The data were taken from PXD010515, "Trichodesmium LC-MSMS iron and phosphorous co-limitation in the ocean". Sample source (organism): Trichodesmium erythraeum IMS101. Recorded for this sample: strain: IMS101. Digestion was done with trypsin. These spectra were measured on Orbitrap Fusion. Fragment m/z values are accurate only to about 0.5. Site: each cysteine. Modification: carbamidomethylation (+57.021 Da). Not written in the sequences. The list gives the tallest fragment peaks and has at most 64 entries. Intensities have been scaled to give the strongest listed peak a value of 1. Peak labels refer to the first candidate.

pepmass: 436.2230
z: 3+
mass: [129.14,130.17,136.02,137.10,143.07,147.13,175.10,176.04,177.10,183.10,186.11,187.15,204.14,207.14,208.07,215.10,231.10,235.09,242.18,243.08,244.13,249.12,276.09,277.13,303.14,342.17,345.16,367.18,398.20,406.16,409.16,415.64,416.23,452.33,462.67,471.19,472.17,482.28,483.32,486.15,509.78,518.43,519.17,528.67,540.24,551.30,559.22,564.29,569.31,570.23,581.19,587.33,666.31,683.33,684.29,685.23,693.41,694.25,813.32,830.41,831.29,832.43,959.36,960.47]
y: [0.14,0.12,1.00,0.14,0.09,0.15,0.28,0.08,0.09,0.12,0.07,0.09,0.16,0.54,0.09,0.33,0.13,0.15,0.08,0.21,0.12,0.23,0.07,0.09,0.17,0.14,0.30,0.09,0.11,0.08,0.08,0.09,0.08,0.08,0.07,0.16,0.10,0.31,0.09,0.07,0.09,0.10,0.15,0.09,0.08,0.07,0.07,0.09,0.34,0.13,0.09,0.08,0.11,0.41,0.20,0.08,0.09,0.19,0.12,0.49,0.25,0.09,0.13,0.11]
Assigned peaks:
imm. Y 136.02
a2 207.14
y7 830.41
y6 683.33
y5 569.31
y4 482.28
y3 345.16
y1 175.10
y7 iso1 831.29
y6 iso1 684.29
b2 235.09
y6^2 342.17
y5 iso1 570.23
y8 959.36
y6-NH3 666.31
y4 iso1 483.32
y7^2 415.64
y5-H2O^2 276.09
y5-H2O 551.30
Likeliest peptide: AYLEFNSHGIR
Match probability: 99%
Lower-ranked matches: none in contention
Elemental formula: C59H87N17O17; Precursor mass error: +0.4 ppm; Share of listed intensity explained: 50%; Bonds covered: 8 of 10; Source protein: Lipolytic enzyme, G-D-S-L (Tery_1682, Q114X1); Location: 78-88; Organism: Trichodesmium erythraeum; Neutral mass: 1305.647 Da; Order not shown by the fragments: A1-Y2, G9-I10